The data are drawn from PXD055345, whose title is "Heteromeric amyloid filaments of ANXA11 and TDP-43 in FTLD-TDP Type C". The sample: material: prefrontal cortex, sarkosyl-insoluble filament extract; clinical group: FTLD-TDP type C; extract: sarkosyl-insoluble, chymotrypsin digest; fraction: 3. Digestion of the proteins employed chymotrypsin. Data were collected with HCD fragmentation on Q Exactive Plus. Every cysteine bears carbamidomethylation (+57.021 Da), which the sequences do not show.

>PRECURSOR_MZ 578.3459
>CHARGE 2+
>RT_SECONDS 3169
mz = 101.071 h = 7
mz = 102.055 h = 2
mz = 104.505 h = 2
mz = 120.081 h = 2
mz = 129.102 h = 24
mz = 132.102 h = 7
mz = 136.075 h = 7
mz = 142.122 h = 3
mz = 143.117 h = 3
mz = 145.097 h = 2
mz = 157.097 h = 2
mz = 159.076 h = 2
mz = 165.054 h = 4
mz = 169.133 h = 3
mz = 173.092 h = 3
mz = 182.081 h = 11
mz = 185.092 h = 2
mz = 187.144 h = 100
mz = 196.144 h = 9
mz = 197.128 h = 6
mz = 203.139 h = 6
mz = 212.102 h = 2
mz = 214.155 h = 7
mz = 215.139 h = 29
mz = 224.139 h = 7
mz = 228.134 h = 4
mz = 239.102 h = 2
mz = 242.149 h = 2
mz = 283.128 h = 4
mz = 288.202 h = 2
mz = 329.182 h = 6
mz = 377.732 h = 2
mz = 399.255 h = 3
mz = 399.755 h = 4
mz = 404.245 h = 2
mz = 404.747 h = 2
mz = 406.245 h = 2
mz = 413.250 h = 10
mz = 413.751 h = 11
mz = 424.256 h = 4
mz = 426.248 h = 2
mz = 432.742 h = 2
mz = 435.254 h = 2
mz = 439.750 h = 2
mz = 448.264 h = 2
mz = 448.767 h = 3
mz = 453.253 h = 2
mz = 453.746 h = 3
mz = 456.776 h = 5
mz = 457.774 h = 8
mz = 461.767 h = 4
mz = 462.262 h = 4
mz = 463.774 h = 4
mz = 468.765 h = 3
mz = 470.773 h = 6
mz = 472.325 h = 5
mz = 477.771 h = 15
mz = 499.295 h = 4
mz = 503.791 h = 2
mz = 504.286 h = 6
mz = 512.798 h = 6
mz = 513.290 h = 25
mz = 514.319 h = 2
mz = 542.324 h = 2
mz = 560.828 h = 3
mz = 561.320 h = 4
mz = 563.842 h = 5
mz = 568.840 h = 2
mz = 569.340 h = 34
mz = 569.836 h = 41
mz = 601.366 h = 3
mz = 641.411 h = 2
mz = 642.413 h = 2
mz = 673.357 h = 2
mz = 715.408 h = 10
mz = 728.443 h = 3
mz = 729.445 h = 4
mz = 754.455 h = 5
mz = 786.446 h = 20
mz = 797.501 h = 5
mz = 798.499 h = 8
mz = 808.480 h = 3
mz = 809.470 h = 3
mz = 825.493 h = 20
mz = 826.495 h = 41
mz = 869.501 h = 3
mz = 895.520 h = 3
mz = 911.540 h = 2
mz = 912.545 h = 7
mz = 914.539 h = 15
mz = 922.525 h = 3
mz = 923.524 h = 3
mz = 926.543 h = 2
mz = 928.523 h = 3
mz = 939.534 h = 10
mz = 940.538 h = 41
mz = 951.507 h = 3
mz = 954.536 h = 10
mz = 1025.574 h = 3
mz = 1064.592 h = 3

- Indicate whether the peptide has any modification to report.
  Negative.

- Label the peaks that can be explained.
  101.071 a1, 102.055 immonium E, 132.102 y1, 214.155 a2, 224.139 b2-H2O, 242.149 b2, 288.202 y2, 424.256 b4-NH3, 448.767 y8-H2O++, 457.774 y8++, 472.325 y4, 503.791 b9-H2O++, 504.286 b9-NH3++, 512.798 b9++, 514.319 y9++, 569.340 prec-H2O++, 569.836 prec-NH3++, 601.366 y5, 715.408 y6, 786.446 y7, 914.539 y8

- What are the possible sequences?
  {"QLKANEALRL": "99%"}

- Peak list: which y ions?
  y1, y2, y4, y5, y6, y7, y8 and y9.

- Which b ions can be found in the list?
  b2 and b9.